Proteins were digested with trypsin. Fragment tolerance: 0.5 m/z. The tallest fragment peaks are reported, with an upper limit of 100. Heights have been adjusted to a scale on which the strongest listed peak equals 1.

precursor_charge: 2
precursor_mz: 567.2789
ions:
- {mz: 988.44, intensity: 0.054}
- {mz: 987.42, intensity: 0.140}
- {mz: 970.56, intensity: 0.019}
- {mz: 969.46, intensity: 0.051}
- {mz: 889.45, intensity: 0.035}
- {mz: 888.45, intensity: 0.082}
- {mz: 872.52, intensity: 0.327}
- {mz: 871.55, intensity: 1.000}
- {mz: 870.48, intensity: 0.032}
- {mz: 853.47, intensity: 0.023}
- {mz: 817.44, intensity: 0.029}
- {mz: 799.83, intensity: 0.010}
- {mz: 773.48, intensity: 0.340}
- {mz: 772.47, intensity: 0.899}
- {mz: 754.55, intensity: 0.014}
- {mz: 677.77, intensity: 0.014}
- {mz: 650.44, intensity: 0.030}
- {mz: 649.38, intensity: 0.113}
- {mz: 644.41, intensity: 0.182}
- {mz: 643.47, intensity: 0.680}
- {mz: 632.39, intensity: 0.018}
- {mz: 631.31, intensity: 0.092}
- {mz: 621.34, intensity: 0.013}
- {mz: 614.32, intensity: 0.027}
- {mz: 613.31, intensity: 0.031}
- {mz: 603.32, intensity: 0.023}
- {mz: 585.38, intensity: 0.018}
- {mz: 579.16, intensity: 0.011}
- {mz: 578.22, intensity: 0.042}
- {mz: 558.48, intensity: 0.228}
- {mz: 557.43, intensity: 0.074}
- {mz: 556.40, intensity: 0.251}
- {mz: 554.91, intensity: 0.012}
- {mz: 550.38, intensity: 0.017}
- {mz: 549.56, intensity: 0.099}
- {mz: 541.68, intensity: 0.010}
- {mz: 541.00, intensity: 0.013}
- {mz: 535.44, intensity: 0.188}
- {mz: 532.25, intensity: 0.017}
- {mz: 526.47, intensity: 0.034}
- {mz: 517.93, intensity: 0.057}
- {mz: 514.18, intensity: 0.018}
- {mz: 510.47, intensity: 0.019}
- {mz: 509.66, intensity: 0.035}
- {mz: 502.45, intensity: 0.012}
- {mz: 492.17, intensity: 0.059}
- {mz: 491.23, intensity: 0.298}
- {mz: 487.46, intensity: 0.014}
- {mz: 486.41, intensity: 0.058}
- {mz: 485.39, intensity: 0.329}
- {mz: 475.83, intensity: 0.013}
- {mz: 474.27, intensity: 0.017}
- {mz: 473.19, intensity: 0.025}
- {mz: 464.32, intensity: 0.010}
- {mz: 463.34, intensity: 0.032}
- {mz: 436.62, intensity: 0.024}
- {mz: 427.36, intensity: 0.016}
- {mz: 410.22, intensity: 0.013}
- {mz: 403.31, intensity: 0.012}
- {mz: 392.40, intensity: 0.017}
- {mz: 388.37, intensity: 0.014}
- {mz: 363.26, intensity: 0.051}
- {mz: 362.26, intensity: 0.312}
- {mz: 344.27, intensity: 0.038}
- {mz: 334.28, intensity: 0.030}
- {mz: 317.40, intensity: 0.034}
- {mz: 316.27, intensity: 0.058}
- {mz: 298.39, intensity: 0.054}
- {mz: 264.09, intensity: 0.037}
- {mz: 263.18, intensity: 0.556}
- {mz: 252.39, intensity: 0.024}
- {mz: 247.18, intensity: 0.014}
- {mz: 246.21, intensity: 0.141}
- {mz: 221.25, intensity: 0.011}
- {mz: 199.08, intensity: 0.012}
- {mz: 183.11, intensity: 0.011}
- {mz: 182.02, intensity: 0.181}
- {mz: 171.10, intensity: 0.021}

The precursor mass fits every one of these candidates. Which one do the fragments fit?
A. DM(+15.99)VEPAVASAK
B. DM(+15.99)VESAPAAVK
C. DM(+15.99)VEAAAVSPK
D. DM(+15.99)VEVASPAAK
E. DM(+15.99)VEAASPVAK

Choice B, DM(+15.99)VESAPAAVK. How many b and y ions match? 9 for A, 18 for B, 9 for C, 10 for D and 11 for E.

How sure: high, 99%
Peak identities: {"871.55": "y9", "772.47": "y8", "643.47": "y7", "263.18": "b2", "773.48": "y8+i", "485.39": "y5", "872.52": "y9+i", "362.26": "b3", "491.23": "b4", "556.40": "y6", "558.48": "precursor-H2O²⁺", "644.41": "y7+i", "246.21": "y2", "987.42": "b10", "649.38": "b6", "631.31": "b6-H2O", "888.45": "b9", "557.43": "y6+i", "492.17": "b4+i", "486.41": "y5+i", "988.44": "b10+i", "363.26": "b3+i", "969.46": "b10-H2O", "578.22": "b5", "344.27": "b3-H2O", "889.45": "b9+i", "870.48": "b9-H2O", "463.34": "a4", "650.44": "b6+i", "334.28": "a3", "817.44": "b8", "473.19": "b4-H2O", "853.47": "y9-H2O", "970.56": "b10-H2O+i", "632.39": "b6-H2O+i", "579.16": "b5+i"}